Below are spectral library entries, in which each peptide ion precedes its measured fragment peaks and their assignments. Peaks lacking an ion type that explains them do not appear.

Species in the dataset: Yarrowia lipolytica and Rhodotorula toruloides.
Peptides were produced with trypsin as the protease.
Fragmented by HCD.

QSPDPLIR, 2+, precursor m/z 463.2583
498.339: I = 100 y4
710.419: I = 57 y6
454.252: I = 53 parent-H2O 2+
355.713: I = 39 y6 2+
213.086: I = 22 int. PD
198.086: I = 21 b2-H2O
410.166: I = 12 b4-H2O
613.365: I = 11 y5
216.097: I = 10 b2
188.102: I = 10 a2
175.118: I = 10 y1
249.673: I = 9 y4 2+
185.091: I = 6 int. SP
797.449: I = 6 y7
199.070: I = 5 b2-NH3
288.202: I = 4 y2
401.287: I = 3 y3
411.152: I = 3 b4-NH3
481.314: I = 2 y4-NH3
399.228: I = 2 y7 2+
454.746: I = 2 parent-NH3 2+
508.206: I = 1 b5-NH3
211.143: I = 1 int. PL
183.149: I = 1 int. PL-CO
Match confidence: high, 99%

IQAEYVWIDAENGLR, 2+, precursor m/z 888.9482
1073.542: I = 100 y9
1172.610: I = 51 y10
1535.756: I = 50 y13
1335.676: I = 39 y11
242.150: I = 31 b2
774.377: I = 29 y7
659.350: I = 21 y6
1464.714: I = 20 y12
313.188: I = 15 b3
442.233: I = 9 b4
364.152: I = 9 int. AEY
459.270: I = 8 y4
225.124: I = 7 b2-NH3
605.297: I = 7 b5
492.211: I = 6 int. QAEY
136.076: I = 6 imm Y
329.146: I = 5 int. QAE
704.362: I = 5 b6
463.222: I = 5 int. AEYV
823.403: I = 4 y14-H2O 2+
588.306: I = 3 y5
175.119: I = 3 y1
345.226: I = 3 y3
200.104: I = 3 int. QA
201.088: I = 3 int. AE
293.113: I = 3 int. EY
214.155: I = 2 a2
577.301: I = 2 a5
1056.512: I = 2 y9-NH3
676.369: I = 2 a6
1003.527: I = 2 b8
414.233: I = 2 a4
879.951: I = 2 parent-H2O 2+
159.092: I = 2 imm W
Match confidence: high, 99%